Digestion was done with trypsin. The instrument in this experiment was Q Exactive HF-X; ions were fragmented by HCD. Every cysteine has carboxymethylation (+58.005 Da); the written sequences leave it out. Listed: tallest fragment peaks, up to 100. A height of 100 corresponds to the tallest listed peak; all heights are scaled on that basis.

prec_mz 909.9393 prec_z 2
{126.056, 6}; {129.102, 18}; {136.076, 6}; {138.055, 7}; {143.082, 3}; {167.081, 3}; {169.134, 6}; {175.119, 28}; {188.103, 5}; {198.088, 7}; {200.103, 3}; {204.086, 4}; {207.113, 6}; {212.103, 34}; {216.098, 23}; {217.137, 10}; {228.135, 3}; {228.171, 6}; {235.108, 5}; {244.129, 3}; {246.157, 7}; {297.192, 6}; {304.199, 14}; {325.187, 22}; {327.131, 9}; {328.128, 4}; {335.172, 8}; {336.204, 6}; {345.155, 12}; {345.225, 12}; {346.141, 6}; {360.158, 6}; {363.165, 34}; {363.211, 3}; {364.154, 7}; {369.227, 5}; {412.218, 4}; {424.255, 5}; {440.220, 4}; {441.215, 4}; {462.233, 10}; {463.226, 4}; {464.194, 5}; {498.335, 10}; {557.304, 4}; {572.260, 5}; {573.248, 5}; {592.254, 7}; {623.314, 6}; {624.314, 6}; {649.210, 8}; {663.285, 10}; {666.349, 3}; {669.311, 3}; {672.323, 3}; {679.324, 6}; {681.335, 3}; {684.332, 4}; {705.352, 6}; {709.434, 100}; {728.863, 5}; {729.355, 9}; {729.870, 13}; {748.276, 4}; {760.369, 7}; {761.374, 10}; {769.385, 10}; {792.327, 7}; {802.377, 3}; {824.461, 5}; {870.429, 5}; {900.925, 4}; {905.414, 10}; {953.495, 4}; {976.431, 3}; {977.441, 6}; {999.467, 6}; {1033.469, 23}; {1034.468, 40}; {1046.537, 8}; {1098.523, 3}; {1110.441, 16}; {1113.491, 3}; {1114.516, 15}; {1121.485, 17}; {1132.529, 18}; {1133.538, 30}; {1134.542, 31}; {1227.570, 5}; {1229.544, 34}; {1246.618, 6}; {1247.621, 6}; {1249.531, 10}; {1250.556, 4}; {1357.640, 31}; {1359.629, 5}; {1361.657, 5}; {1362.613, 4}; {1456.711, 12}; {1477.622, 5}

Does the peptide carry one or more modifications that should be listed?
Nope.

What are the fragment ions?
| m/z | ion |
|---|---|
| 175.119 | y(1) |
| 498.335 | y(4) |
| 709.434 | y(6) |
| 824.461 | y(7) |
| 953.495 | y(8) |
| 1114.516 | y(9) |
| 1229.544 | y(10) |
| 1357.640 | y(11) |
| 679.324 | y(11)++ |
| 1456.711 | y(12) |
| 728.863 | y(12)++ |
| 216.098 | b(2) |
| 363.165 | b(3) |
| 462.233 | b(4) |
| 705.352 | b(6) |
| 1110.441 | b(9) |
| 198.088 | b(2)-H2O |
| 345.155 | b(3)-H2O |
| 346.141 | b(3)-NH3 |
| 188.103 | a(2) |
| 335.172 | a(3) |
| 900.925 | p-H2O++ |
| 325.187 | internal-NPL |
| 327.131 | internal-DPN |

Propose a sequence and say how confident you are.
1) NTFVKDCEDPNPLIR: 0.99